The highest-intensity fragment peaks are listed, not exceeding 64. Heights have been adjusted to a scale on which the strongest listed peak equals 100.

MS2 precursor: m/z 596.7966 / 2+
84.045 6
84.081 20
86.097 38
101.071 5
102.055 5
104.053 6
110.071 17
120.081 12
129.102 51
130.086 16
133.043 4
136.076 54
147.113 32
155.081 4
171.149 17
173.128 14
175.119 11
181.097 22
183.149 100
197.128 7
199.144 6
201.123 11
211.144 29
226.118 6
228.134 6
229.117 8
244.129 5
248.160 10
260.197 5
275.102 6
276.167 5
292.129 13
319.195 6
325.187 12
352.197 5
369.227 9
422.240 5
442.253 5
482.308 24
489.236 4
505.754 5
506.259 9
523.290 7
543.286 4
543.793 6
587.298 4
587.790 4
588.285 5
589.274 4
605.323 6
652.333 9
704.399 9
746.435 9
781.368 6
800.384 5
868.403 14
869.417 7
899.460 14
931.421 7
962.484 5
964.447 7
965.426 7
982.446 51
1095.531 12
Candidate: PINSEEGFATK (confident, 99%)
Elemental formula: C52H81N13O19
Calculated monoisotopic mass: 1191.5772 Da
Precursor error: +1.2 ppm
Bond coverage: 9 of 10
Organism: Nasonia vitripennis
Observed mass: 1191.579 Da
Order taken from the database: G7-F8
Fragment ions: 84.045 imm(E-18), 84.081 imm(K-17), 86.097 imm(L/I), 102.055 imm(E), 120.081 imm(F), 129.102 y1-18, 130.086 y1-17, 147.113 y1, 183.149 a2, 211.144 b2, 228.134 internal IN, 248.160 y2, 319.195 y3, 325.187 b3, 506.259 y5-17, 523.290 y5, 587.790 p-18^2, 588.285 p-17^2, 652.333 y6, 781.368 y7, 868.403 y8, 965.426 y9-17, 982.446 y9, 1095.531 y10

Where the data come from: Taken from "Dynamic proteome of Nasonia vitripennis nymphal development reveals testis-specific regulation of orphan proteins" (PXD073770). Origin (species): Nasonia vitripennis. Proteins were proteolysed with trypsin. Acquisition instrument: Q Exactive HF.